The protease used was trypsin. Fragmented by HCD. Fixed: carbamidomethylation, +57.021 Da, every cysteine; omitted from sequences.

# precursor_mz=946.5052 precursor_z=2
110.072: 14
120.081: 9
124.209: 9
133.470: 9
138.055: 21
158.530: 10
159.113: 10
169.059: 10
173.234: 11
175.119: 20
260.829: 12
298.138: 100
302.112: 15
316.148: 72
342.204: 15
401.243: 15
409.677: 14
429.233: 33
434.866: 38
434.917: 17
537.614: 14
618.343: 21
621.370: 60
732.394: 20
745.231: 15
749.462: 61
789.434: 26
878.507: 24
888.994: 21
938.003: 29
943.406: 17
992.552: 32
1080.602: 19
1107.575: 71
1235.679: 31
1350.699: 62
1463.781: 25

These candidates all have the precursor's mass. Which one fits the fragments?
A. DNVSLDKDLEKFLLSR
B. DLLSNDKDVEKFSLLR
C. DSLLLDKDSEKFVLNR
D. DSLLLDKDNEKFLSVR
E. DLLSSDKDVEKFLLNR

D, peptide DSLLLDKDNEKFLSVR.

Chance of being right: 99%
Ions assigned:
| m/z | ion |
|---|---|
| 298.138 | b3-H2O |
| 316.148 | b3 |
| 1107.575 | y9 |
| 1350.699 | y11 |
| 749.462 | y6 |
| 621.370 | y5 |
| 429.233 | b4 |
| 992.552 | y8 |
| 1235.679 | y10 |
| 1463.781 | y12 |
| 878.507 | y7 |
| 618.343 | y10++ |
| 888.994 | y15++ |
| 175.119 | y1 |
| 732.394 | y12++ |
| 342.204 | LLD internal |
| 120.081 | Imm-F |